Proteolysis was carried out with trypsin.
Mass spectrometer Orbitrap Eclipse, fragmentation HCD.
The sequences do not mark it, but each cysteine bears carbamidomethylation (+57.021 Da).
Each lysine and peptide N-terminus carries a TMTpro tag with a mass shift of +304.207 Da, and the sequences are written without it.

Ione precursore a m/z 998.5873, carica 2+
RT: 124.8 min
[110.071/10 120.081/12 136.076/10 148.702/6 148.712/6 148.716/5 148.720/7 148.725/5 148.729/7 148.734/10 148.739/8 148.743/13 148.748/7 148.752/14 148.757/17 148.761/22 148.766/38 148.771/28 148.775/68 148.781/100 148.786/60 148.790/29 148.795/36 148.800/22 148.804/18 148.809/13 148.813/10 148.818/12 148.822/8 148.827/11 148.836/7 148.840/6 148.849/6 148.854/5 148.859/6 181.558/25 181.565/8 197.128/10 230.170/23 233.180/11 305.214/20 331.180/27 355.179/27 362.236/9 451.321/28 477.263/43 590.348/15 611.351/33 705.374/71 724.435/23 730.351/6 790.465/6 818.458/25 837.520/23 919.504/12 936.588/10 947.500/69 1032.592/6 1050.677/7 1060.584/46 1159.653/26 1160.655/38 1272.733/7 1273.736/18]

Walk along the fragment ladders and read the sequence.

From precursor m/z 998.5873 and charge 2+, the neutral mass comes to 1995.160 Da.

Here is the y series, read from the C-terminus and starting from water plus a proton (19.018):
y1 451.321: +432.303 = K(+304.21)
y2 611.351: +160.030 = C(+57.02)
y3 724.435: +113.084 = L/I
y4 837.520: +113.085 = L/I
y5 936.588: +99.068 = V
MH+ - last y ion: 1059.58 = residues not identified by this step

Series: b; read from: N-terminus; start: a proton (1.007):
b1 362.236: +361.229 = G with the terminal +304.21
b2 477.263: +115.027 = D
b3 590.348: +113.085 = L/I
b4 705.374: +115.026 = D
b5 818.458: +113.084 = L/I
b6 947.500: +129.042 = E
b7 1060.584: +113.084 = L/I
b8 1159.653: +99.069 = V
b9 1272.733: +113.080 = L/I
Subtract the last b ion from the whole peptide (MH+, less water): 705.42 = residues not identified by this step

The assignment is GDLDLELVLLCK, and calculation gives its mass as 1995.157 Da. Telling L from I takes more than these masses.

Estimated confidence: 99%
Peak labels: 705.374 -> b(4); 947.500 -> b(6); 1060.584 -> b(7); 477.263 -> b(2); 611.351 -> y(2); 451.321 -> y(1); 1159.653 -> b(8); 818.458 -> b(5); 724.435 -> y(3); 837.520 -> y(4); 305.214 -> whole tag; 590.348 -> b(3); 919.504 -> a(6); 936.588 -> y(5); 362.236 -> b(1); 1272.733 -> b(9); 1032.592 -> a(7); 790.465 -> a(5)